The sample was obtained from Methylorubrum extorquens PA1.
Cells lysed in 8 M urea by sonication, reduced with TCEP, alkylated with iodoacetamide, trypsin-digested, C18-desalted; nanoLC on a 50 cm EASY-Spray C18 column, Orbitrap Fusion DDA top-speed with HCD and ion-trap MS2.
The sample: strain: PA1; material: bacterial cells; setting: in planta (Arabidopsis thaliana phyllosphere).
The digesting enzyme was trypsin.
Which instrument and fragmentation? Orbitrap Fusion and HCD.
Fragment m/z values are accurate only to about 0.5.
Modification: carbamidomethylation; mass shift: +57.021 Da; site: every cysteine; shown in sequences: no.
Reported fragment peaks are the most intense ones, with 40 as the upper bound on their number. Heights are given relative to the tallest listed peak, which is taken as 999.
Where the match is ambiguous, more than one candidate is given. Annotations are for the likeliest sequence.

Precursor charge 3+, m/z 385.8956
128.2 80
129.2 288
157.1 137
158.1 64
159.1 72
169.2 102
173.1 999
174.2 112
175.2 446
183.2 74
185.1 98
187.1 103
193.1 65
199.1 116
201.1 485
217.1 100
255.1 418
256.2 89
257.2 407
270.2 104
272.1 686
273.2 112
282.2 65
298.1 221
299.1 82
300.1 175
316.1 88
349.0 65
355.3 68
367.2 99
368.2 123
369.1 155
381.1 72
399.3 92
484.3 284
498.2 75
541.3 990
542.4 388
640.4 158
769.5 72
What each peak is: 175.2 -> y1+ +R | 272.1 -> y2+ +P | 193.1 -> y3++ +L | 484.3 -> y4+ +V | 541.3 -> y5+ +G | 640.4 -> y6+ +V | 769.5 -> y7+ +E | 201.1 -> b2+ +SI | 300.1 -> b3+ +V | 157.1 -> y1-H2O+ | 255.1 -> y2-NH3+ | 367.2 -> y3-H2O+ | 368.2 -> y3-NH3+ | 183.2 -> b2-H2O+ | 282.2 -> b3-H2O+ | 369.1 -> b4-H2O+ | 498.2 -> b5-H2O+ | 173.1 -> a2+ | 542.4 -> y5+ M+1
Likeliest peptide: SIVSEVGVLPR
Assignment confidence: secure
Not ruled out: none
Mods: none | Calculated monoisotopic mass: 1154.6659 Da | Bonds covered: 9 of 10 | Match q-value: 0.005 | Order taken from the database: S1-I2